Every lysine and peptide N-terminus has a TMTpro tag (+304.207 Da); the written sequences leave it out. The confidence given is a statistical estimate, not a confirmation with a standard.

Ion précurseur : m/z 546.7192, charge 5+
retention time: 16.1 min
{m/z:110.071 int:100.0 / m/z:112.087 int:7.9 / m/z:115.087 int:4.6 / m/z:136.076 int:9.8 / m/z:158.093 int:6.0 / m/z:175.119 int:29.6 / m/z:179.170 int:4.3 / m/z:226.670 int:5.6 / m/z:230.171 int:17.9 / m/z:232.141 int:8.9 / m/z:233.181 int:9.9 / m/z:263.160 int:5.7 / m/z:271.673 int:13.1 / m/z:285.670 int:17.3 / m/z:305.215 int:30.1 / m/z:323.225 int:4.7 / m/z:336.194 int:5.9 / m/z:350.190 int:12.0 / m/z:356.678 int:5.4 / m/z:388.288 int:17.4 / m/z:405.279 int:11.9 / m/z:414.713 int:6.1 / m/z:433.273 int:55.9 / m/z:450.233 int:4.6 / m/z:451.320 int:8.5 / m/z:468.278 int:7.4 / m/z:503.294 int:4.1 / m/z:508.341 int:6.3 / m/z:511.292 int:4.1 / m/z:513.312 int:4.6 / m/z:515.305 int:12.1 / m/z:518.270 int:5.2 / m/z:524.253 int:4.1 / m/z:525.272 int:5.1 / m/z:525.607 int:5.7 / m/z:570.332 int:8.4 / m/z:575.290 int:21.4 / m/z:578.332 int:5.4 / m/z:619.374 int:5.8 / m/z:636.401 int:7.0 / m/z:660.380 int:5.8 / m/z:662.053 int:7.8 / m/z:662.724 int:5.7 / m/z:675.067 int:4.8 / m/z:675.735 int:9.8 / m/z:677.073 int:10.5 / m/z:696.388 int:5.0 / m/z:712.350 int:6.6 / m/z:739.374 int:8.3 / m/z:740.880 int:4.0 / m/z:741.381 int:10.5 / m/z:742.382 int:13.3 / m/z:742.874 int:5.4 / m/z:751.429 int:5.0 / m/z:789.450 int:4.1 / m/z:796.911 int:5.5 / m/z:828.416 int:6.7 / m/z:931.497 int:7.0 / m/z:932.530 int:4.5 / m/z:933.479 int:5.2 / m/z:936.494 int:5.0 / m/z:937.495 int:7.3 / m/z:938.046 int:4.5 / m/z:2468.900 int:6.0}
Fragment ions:
451.320,y1
508.341,y2
636.401,y3
751.429,y4
433.273,b1
570.332,b2
285.670,b2^2
350.190,b3^2
828.416,b4
414.713,b4^2
450.233,b5^2
619.374,y3-17
405.279,a1
110.071,H immonium
305.215,intact tag
Top hit: QHEEANKTKDQGK
Chance of being right: 99%
Runners-up: none close
Formula: C93[13C]28H201N25[15N]8O36
Mass error: -0.7 ppm
Share of listed intensity explained: 43%
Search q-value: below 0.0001
Measured neutral mass: 2728.560 Da
Residues whose order the peaks leave open: N6-K9

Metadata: The sample analysed here came from Homo sapiens. The sample: strain: LNCaP; material: nuclear lysate. Digestion of the proteins employed trypsin. Note that the data were acquired on Orbitrap Exploris 480 with HCD fragmentation.